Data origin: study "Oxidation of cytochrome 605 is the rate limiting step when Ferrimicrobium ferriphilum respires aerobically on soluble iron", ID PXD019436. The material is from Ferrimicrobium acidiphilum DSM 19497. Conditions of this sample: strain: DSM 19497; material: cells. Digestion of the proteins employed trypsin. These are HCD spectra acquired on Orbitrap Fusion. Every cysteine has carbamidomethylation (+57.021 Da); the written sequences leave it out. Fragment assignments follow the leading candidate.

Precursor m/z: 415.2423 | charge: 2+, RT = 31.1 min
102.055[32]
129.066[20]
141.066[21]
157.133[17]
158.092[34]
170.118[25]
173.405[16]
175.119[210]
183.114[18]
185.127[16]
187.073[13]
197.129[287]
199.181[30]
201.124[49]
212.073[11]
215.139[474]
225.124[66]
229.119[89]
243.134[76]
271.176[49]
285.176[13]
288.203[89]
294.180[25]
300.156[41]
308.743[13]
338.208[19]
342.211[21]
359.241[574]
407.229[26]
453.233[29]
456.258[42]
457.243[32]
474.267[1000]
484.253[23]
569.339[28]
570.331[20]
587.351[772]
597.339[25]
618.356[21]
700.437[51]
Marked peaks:
m/z 175.119: y_1 +R
m/z 288.203: y_2 +L
m/z 359.241: y_3 +A
m/z 474.267: y_4 +D
m/z 587.351: y_5 +L
m/z 294.180: y_5++
m/z 700.437: y_6 +L
m/z 243.134: b_2 +EL
m/z 158.092: y_1-NH3
m/z 271.176: y_2-NH3
m/z 342.211: y_3-NH3
m/z 456.258: y_4-H2O
m/z 457.243: y_4-NH3
m/z 569.339: y_5-H2O
m/z 570.331: y_5-NH3
m/z 285.176: y_5-H2O++
m/z 225.124: b_2-H2O
m/z 338.208: b_3-H2O
m/z 453.233: b_4-H2O
m/z 102.055: a_1
m/z 215.139: a_2
m/z 157.133: int AL-CO
m/z 185.127: int AL
m/z 187.073: int DA
m/z 201.124: int LD-CO
m/z 229.119: int LD
m/z 300.156: int LDA
Best hit: ELLDALR (confidence 99%)
Modifications: none | Calculated monoisotopic mass: 828.4705 Da | Precursor error: -0.6 ppm | Bond coverage: 6 of 6 | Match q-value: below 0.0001 | Species: Ferrimicrobium acidiphilum